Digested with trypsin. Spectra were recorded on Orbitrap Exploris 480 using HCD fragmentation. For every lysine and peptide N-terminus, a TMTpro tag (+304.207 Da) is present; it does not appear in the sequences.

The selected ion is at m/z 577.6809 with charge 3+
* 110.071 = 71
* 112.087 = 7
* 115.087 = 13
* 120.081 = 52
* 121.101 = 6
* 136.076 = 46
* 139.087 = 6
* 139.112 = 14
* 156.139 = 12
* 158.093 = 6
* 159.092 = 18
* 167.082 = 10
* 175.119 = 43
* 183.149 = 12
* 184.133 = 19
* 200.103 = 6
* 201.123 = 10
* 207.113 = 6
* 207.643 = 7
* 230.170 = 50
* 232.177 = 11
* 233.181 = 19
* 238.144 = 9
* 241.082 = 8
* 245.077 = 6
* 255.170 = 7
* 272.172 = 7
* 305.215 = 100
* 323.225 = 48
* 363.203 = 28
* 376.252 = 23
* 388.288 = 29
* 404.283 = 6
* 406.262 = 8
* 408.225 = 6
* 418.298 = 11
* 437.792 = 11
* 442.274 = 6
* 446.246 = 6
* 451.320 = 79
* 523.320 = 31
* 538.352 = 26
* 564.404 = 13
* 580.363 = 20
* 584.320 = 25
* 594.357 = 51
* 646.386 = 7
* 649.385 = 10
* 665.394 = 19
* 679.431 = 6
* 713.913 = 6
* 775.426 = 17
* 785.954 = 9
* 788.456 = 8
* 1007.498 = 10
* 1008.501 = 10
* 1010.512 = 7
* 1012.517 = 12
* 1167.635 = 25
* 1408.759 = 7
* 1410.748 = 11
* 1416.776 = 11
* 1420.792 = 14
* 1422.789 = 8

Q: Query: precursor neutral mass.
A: (m/z − 1.00728) × 3 = 1730.021 Da.

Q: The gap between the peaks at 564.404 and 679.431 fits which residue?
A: The distance between the peaks is 115.027, which fits the residue mass of aspartate (D), 115.027.

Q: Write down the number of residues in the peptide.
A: Its length is 9 residues.

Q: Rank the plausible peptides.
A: TRTELFDLK
Confidence: 0.98

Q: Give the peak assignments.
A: 305.215 cleaved tag; 451.320 y1; 120.081 immonium F; 584.320 b7++; 1167.635 b7; 775.426 b4-NH3; 564.404 y2; 406.262 b1; 646.386 b3-NH3; 112.087 immonium R-NH3; 679.431 y3

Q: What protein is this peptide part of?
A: Homeobox protein cut-like 1 (CUX1, P39880), residues 207 to 215.

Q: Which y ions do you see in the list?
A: y1, y2 and y3.